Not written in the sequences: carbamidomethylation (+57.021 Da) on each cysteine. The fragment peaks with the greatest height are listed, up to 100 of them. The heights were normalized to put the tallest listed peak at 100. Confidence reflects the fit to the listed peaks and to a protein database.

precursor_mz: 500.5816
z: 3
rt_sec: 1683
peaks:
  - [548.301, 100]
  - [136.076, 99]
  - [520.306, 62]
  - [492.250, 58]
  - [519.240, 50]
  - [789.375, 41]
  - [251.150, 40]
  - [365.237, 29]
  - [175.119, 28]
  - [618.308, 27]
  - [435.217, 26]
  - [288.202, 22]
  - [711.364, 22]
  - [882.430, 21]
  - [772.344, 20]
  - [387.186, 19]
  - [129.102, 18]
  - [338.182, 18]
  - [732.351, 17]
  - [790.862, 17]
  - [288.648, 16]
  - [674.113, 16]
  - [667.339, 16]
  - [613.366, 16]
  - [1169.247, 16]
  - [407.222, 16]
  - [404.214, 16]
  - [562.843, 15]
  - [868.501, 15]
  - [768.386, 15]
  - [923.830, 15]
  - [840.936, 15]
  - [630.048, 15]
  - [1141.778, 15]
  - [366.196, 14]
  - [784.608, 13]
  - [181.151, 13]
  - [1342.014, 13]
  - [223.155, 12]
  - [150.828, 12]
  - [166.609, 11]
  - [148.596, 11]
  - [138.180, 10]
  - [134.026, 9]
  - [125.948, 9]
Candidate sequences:
  RMFLYGNVDQEK (confidence 0.99)
Theoretical neutral mass: 1498.7238 Da
Bonds covered: 7 of 11
Observed mass: 1498.723 Da
Ions assigned:
129.102 → y1-H2O
136.076 → imm(Y)
387.186 → y3-NH3
404.214 → y3
407.222 → a3
435.217 → b3
519.240 → y4
520.306 → a4
548.301 → b4
618.308 → y5
711.364 → b5
732.351 → y6
768.386 → b6
772.344 → y7-NH3
789.375 → y7
882.430 → b7

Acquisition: The digestion used trypsin. The data come from Q Exactive.